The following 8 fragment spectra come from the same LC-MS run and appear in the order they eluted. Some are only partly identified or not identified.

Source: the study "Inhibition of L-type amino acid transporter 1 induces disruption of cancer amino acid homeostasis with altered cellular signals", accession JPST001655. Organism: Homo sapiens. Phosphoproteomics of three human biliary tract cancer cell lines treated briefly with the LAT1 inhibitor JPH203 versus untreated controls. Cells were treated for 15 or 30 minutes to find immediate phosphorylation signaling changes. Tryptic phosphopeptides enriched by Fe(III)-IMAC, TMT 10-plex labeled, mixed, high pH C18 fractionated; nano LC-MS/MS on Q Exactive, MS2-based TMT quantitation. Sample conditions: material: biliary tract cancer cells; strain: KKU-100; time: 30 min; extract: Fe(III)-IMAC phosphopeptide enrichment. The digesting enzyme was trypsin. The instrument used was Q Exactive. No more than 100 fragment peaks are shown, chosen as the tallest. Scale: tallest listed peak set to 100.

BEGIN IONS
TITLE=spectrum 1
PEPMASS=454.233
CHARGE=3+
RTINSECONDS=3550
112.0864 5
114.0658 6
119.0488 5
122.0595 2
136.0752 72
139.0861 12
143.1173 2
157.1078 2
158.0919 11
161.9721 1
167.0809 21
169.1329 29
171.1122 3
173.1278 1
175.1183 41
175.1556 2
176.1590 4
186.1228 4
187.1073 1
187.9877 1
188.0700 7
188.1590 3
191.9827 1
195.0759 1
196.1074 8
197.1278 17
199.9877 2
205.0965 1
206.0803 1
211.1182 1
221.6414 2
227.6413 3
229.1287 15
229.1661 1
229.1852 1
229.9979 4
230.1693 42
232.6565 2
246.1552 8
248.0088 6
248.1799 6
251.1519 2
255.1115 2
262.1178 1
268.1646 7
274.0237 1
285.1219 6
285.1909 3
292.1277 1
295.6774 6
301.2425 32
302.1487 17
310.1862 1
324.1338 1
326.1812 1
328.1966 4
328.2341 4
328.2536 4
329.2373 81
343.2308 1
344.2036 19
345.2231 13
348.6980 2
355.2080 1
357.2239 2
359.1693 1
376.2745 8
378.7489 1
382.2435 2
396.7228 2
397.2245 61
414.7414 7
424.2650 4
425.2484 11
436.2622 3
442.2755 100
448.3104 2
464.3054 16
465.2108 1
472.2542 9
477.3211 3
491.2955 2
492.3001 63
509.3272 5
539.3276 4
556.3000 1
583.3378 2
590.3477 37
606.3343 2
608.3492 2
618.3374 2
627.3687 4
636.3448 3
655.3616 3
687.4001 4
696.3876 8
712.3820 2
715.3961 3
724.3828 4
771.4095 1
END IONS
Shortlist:
  (tmt)-VYYS(ph)PPVAR [0.99]
Theoretical neutral mass: 1359.6791 Da; Cleavages seen: 8 of 8; Residues the ladder does not order: none
Explained peaks:
y4 442.2755
b1 329.2373
Imm-Y 136.0752
b2 492.3001
intact tag 230.1693
y1 175.1183
a1 301.2425
int(PV-CO) 169.1329
int(PV) 197.1278
a2 464.3054
y2-NH3 229.1287
y3 345.2231
y4-NH3 425.2484
y1-NH3 158.0919
y2 246.1552
int(PVA) 268.1646
Imm-R-NH3 112.0864
a3 627.3687
y4-H2O 424.2650
y5 539.3276
y3-NH3 328.1966
b4-H3PO4 724.3828
int(VA) 171.1122
b3 655.3616
int(VA-CO) 143.1173
y1-H2O 157.1078
y6-H3PO4 608.3492
y4++ 221.6414
y7-H3PO4 771.4095

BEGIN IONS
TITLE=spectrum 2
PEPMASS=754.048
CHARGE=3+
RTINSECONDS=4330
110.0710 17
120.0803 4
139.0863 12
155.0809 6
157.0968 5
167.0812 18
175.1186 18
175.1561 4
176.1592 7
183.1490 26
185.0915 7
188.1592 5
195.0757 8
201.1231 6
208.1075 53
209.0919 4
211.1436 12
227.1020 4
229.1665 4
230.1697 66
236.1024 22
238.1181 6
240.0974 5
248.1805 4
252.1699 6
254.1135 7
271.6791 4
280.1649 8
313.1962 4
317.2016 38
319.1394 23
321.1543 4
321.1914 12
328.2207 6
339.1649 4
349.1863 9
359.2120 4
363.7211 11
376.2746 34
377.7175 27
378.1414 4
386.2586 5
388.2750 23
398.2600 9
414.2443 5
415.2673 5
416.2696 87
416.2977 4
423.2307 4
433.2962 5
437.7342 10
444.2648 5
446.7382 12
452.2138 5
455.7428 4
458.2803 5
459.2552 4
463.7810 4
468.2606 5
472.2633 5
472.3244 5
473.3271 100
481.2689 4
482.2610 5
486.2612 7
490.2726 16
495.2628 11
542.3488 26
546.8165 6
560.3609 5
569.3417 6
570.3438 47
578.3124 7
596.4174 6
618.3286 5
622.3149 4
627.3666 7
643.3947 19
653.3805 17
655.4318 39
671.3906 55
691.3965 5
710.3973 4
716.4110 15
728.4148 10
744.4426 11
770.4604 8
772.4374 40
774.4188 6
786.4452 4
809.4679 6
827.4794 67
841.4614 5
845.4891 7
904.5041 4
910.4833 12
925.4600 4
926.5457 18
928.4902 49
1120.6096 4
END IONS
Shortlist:
  (tmt)-SVPGTTSS(ph)PLVGDIS(ph)PK(tmt) [0.80]
  (tmt)-SVPGTTS(ph)SPLVGDIS(ph)PK(tmt) [0.15]
Explained peaks for the first candidate:
y2 473.3271
b2 416.2696
y6-H3PO4 827.4794
intact tag 230.1697
b5 671.3906
b8-H3PO4 928.4902
b4 570.3438
b6 772.4374
y4-H3PO4 655.4318
b1 317.2016
y1 376.2746
y3-H3PO4 542.3488
int(PL-CO) 183.1490
a2 388.2750
a5 643.3947
y7-H3PO4 926.5457
b5-H2O 653.3805
int(PL) 211.1436
a6 744.4426
b2-H2O 398.2600
y5-H3PO4 770.4604
y4-H3PO4++ 328.2207
int(PG) 155.0809
y6-H3PO4++ 414.2443
int(PLVGD) 482.2610
int(VG) 157.0968
b7-H2O 841.4614
y7-H3PO4++ 463.7810
y6 925.4600
y3-H3PO4++ 271.6791
int(S(ph)PL) 378.1414
y3-H2O 622.3149

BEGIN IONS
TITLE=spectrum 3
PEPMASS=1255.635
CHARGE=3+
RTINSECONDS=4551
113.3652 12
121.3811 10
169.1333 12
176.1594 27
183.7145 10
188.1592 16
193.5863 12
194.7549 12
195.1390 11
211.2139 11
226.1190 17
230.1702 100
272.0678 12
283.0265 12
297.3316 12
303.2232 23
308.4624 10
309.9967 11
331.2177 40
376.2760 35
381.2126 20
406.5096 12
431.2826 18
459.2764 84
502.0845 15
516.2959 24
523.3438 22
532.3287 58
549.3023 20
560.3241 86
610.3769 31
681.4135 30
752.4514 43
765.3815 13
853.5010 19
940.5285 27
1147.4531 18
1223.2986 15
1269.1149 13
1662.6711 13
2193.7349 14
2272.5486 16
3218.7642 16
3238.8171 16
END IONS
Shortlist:
  (tmt)-TQTPPVSPAPQPTEERLPSS(ph)PVYEDAASFK(tmt) [0.40]
  (tmt)-TQTPPVSPAPQPTEERLPSSPVY(ph)EDAASFK(tmt) [0.25]
  (tmt)-TQTPPVSPAPQPTEERLPS(ph)SPVYEDAASFK(tmt) [0.15]
  (tmt)-TQTPPVSPAPQPT(ph)EERLPSSPVYEDAASFK(tmt) [0.05]
Explained peaks for the first candidate:
intact tag 230.1702
b3 560.3241
b2 459.2764
a3 532.3287
y5 752.4514
b1 331.2177
y1 376.2760
y3 610.3769
y4 681.4135
b7 940.5285
a1 303.2232
y2 523.3438
int(PPVS) 381.2126
int(PPVSPA) 549.3023
b6 853.5010
a2 431.2826
int(PQ) 226.1190

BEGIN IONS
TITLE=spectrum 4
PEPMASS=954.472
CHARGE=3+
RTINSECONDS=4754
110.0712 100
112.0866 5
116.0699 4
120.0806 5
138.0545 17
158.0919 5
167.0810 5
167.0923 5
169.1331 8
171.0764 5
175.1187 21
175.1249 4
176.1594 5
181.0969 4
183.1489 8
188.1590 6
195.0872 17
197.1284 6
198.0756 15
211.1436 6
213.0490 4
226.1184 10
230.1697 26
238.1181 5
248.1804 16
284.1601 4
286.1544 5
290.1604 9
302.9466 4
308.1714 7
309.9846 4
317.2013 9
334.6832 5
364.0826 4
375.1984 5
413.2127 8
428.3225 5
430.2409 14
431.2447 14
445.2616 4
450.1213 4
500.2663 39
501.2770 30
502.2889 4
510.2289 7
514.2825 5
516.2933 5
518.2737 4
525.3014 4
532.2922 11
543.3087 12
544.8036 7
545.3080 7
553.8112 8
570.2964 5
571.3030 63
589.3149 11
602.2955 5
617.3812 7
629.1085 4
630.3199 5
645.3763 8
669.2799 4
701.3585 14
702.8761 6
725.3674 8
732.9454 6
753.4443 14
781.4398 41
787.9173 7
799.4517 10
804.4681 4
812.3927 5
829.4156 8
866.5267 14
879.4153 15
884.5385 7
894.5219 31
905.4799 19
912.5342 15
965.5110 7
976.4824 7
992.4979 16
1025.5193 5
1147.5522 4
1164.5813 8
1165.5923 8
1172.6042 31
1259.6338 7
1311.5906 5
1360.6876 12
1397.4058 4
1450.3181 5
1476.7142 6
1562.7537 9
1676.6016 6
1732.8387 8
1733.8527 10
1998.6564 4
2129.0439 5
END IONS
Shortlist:
  (tmt)-SNS(ph)APLIHGLSDTSPVFQAEAPSAR [0.99]
Theoretical neutral mass: 2860.3959 Da; Cleavages seen: 17 of 24; Residues the ladder does not order: S3-A4, P5-L6, G9-L10, S11-D12, P15-V16, P22-A24
Explained peaks:
Imm-H 110.0712
b4-H3PO4 571.3030
b6-H3PO4 781.4398
b3-H3PO4 500.2663
y11 1172.6042
b7-H3PO4 894.5219
y5 501.2770
intact tag 230.1697
y1 175.1187
int(HG) 195.0872
b7 992.4979
b6 879.4153
b2 431.2447
y4 430.2409
y7 701.3585
y13 1360.6876
y17 isotope 1733.8527
y15 1562.7537
b1 317.2013
y17 1732.8387
y8 829.4156
int(PL-CO) 183.1489
int(PV-CO) 169.1331
y4-NH3 413.2127
y12 1259.6338
b9-H3PO4++ isotope 545.3080
b9-H3PO4++ 544.8036
int(IHG) 308.1714
y9 976.4824
int(PL) 211.1436
int(PV) 197.1284
b8-H3PO4++ 516.2933
y6 630.3199
int(HG-CO) 167.0923
y1-NH3 158.0919
Imm-R-NH3 112.0866
y8-NH3 812.3927
Imm-F 120.0806
b4 669.2799
int(SPV) 284.1601

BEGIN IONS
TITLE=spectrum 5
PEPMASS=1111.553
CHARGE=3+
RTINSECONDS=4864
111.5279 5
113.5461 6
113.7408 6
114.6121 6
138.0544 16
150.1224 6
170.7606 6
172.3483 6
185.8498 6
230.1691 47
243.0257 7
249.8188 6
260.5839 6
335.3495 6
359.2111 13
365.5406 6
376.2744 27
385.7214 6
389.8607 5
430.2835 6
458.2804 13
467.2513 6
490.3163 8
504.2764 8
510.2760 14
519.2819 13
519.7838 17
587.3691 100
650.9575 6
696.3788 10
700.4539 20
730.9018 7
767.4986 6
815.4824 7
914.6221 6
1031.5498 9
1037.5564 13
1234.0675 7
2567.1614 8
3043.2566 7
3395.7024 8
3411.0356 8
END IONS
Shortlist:
  (tmt)-EVSS(ph)RPST(ph)PGLSVVSGISATSEDIPNK(tmt) [0.20]
  (tmt)-EVS(ph)SRPST(ph)PGLSVVSGISATSEDIPNK(tmt) [0.15]
  (tmt)-EVSS(ph)RPSTPGLSVVSGIS(ph)ATSEDIPNK(tmt) [0.05]
  (tmt)-EVSS(ph)RPSTPGLSVVS(ph)GISATSEDIPNK(tmt) [0.05]
  another sequence or form [0.55]
Explained peaks for the first candidate:
y3 587.3691
intact tag 230.1691
y1 376.2744
y4 700.4539
b1 359.2111
b2 458.2804
y7 1031.5498
y2 490.3163
y5 815.4824
a2 430.2835
b5-H3PO4++ 385.7214

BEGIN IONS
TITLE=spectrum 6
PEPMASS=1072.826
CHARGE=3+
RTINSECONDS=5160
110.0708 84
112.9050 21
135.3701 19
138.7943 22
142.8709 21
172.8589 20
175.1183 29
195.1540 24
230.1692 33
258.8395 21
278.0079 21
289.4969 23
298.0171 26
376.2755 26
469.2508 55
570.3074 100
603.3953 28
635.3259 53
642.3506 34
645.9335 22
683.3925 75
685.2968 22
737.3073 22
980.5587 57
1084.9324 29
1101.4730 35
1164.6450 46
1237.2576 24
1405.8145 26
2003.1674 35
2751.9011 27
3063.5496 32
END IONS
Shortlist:
  (tmt)-AGPDLPSLPSHALEDEGWAAAAPS(ph)PGS(ph)AR [0.50]
  (tmt)-AGPDLPSLPS(ph)HALEDEGWAAAAPSPGS(ph)AR [0.05]
  another sequence or form [0.45]
Explained peaks for the first candidate:
b4 570.3074
Imm-H 110.0708
b5 683.3925
b8 980.5587
y5-H3PO4 469.2508
b10 1164.6450
b11-H2O++ 642.3506
intact tag 230.1692
y1 175.1183

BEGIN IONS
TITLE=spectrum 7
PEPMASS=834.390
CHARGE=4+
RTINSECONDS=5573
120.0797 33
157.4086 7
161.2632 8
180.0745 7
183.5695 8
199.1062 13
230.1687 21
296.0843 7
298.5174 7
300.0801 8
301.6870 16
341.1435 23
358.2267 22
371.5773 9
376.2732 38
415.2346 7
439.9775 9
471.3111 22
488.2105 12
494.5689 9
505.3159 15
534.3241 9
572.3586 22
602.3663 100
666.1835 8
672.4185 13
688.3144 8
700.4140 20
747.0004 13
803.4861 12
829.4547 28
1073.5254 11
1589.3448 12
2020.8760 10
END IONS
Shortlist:
  (tmt)-QITQEEDDS(ph)DEEVAPENFFSLPEK(tmt) [0.45]
  (tmt)-QITQEEDDSDEEVAPENFFS(ph)LPEK(tmt) [0.45]
Explained peaks for the first candidate:
y3 602.3663
y1 376.2732
Imm-F 120.0797
b5 829.4547
int(PEN) 341.1435
b2 471.3111
b3 572.3586
b1 358.2267
intact tag 230.1687
b4 700.4140
y3++ 301.6870
y2 505.3159
a4 672.4185
int(PENF) 488.2105
b7 1073.5254

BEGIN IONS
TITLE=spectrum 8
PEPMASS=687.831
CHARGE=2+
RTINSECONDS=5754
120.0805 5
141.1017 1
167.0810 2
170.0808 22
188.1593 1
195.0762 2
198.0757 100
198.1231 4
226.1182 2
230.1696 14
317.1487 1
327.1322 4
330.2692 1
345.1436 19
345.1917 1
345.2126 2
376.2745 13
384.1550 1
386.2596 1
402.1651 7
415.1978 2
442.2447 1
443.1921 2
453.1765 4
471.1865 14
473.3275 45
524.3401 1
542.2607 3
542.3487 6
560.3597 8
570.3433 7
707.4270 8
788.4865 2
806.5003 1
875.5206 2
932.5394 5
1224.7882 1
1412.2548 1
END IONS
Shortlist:
  (tmt)-S(ph)PGPS(ph)SPK(tmt) [0.55]
  (tmt)-S(ph)PGPSS(ph)PK(tmt) [0.30]
  another sequence or form [0.15]
Explained peaks for the first candidate:
y2 473.3275
intact tag 230.1696
y1 376.2745
y3 560.3597
y3-H2O 542.3487